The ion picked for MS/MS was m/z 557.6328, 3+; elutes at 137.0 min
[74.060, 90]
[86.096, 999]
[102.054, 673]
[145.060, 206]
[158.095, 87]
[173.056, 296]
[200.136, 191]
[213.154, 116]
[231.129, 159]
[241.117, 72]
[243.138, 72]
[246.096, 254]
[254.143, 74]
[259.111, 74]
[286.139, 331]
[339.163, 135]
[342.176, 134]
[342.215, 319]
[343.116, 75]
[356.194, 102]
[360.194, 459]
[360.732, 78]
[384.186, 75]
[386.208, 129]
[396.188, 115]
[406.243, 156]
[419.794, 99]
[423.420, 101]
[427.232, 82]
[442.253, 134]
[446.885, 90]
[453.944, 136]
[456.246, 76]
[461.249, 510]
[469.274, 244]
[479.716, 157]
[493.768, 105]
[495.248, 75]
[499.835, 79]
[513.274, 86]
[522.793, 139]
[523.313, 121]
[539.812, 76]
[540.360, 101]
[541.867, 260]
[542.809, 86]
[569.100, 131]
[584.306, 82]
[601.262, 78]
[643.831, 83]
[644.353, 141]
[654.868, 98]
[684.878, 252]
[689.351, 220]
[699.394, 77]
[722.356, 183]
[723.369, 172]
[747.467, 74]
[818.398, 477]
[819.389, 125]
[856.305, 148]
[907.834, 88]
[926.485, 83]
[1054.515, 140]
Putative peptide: (carb)-EIVQNILEDLTGQR
Chance of being right: 45%
Other possibilities: (carb)-ELVQNILEDLTGQR (prob. 45%)
I/L variants: identical fragment masses.
Labelled peaks for the leading candidate:
imm(T) 74.060
imm(L/I) 86.096
imm(E) 102.054
a1 145.060
y1-NH3 158.095
b1 173.056
y4^2 231.129
b2 286.139
int(VQN) 342.176
int(QNI) 356.194
y3 360.194
y4 461.249
int(QNIL) 469.274
b4-H2O 495.248
b4 513.274
y9^2 522.793
y11^2 643.831
y6 689.351
b6-NH3 723.369
y7 818.398

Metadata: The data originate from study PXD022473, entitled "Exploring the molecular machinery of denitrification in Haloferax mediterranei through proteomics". The sample originates from Haloferax mediterranei ATCC 33500. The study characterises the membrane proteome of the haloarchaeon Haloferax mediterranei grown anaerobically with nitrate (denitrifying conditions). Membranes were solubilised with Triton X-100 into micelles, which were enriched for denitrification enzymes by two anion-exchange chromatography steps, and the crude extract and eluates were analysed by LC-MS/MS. Sample details: strain: R-4 (ATCC 33500); material: membrane fraction (detergent micelles); genotype: wild type; treatment: anaerobic with 50 mM nitrate (denitrifying); time: 6 days anaerobic incubation; medium: 20% salt water with 0.5% yeast extract; extract: Triton X-100 solubilised membrane proteins; method: reversed-phase peptide LC, positive ESI QTOF, Auto MS/MS. Peptides were generated by digestion with trypsin. Fragmentation by CID.